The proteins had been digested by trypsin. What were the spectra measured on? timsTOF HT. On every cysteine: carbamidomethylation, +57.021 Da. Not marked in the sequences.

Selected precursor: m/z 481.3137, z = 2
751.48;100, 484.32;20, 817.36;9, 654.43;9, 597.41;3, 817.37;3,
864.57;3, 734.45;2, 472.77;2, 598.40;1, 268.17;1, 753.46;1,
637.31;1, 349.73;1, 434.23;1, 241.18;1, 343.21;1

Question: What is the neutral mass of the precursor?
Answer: Take the m/z, subtract 1.00728, multiply what remains by 2, and you get 960.613 Da.

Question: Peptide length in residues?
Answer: 9 residues in total.

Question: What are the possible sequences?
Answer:
- PLPGLPVIR, 0.99

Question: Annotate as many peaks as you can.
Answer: y7 at 751.48, y4 at 484.32, y6 at 654.43, y5 at 597.41, y8 at 864.57, y7-NH3 at 734.45

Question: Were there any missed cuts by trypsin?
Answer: Missed sites: 0.

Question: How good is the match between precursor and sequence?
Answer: A theoretical m/z of 481.3133 puts the error at +0.8 ppm.

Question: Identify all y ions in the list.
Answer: y4, y5, y6, y7 and y8.